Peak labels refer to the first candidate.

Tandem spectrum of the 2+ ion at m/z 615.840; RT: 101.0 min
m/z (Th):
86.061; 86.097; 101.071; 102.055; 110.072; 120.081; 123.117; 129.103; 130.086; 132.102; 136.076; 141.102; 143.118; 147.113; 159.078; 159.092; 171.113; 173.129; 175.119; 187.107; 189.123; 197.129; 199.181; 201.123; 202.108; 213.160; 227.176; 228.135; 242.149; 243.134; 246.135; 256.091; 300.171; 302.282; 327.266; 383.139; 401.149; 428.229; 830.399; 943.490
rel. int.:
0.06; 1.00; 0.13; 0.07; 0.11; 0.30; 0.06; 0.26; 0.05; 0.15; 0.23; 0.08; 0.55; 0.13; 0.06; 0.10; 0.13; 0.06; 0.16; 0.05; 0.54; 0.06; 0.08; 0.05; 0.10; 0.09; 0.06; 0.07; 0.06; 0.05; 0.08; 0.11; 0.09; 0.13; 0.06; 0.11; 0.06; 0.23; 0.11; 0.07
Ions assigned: imm(L/I) at 86.097, y2+ at 189.123, b3+ at 428.229, y1+ at 132.102, y2-H2O+ at 171.113, imm(Q) at 101.071, b7+ at 830.399, imm(W) at 159.092, b2+ at 300.171, b8+ at 943.490
Hits:
1. LWQISSDLVGI: confident
Calculated monoisotopic mass: 1229.6656 Da | Source protein: protochlorophyllide reductase (POR, D8LBZ8) | Residues: 382-392 | Order not shown by the fragments: L1-W2, I4-D7

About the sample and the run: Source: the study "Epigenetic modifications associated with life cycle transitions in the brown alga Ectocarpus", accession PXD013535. Organism of origin: Ectocarpus siliculosus. Sample conditions: strain: Ec32; material: histones from isolated nuclei; extract: acid-extracted histones, SDS-PAGE gel band, protease digest. Cleavage enzyme: trypsin. Which instrument and fragmentation? Q Exactive HF-X and HCD.